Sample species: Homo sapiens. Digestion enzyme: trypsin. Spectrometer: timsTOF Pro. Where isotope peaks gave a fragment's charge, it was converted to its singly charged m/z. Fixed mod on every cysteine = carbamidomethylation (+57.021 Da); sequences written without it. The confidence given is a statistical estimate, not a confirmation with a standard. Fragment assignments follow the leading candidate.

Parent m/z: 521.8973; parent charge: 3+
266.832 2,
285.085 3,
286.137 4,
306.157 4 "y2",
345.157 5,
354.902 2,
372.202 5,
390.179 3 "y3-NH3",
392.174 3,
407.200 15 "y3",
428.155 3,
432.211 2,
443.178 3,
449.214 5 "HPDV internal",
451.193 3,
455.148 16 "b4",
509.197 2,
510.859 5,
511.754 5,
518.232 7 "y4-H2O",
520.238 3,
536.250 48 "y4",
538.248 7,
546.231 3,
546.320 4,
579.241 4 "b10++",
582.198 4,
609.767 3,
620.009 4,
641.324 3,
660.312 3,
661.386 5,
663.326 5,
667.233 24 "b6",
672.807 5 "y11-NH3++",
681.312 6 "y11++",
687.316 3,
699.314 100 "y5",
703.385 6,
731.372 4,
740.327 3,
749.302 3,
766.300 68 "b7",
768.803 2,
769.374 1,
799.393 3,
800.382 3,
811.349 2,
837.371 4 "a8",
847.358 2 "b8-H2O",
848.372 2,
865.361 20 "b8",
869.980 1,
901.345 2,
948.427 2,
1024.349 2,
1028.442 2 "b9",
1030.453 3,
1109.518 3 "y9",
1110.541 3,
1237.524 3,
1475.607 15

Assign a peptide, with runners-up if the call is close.
#1 SDDHPDVVYETMR (prob. 99%)

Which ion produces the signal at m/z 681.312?
Identity of m/z 681.312: y11++ - the last 11 residues (DHPDVVYETMR), charge 2+.

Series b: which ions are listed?
b4, b6, b7, b8, b9 and b10.

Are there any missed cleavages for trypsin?
Count: 0.

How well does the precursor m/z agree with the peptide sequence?
The theoretical value, m/z 521.8963, yields a relative error of +1.9 ppm.